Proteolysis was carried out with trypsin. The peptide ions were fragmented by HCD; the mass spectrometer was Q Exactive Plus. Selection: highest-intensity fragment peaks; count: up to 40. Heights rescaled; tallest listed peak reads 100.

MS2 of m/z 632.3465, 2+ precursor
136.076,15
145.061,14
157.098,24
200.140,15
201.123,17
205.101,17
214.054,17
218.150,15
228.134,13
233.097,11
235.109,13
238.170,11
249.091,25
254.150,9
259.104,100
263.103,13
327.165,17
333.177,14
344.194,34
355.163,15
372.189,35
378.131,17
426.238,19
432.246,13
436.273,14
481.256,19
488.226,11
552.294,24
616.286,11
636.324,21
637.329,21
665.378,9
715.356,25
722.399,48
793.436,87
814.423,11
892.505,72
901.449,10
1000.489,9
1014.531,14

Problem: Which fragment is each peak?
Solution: 238.170 y2; 481.256 y4; 552.294 y5; 665.378 y6; 722.399 y7; 793.436 y8; 892.505 y9; 145.061 b2; 259.104 b3; 372.189 b4; 355.163 b4-NH3; 344.194 a4; 200.140 int. NI-CO; 228.134 int. NI

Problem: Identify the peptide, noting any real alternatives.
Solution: SGNIVAGIANESK(+4) (very high)

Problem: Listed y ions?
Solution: y2, y4, y5, y6, y7, y8 and y9.

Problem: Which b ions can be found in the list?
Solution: b2, b3 and b4.

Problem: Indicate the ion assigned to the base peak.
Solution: At m/z 259.104: b3, corresponding to the first 3 residues (SGN), charge 1+.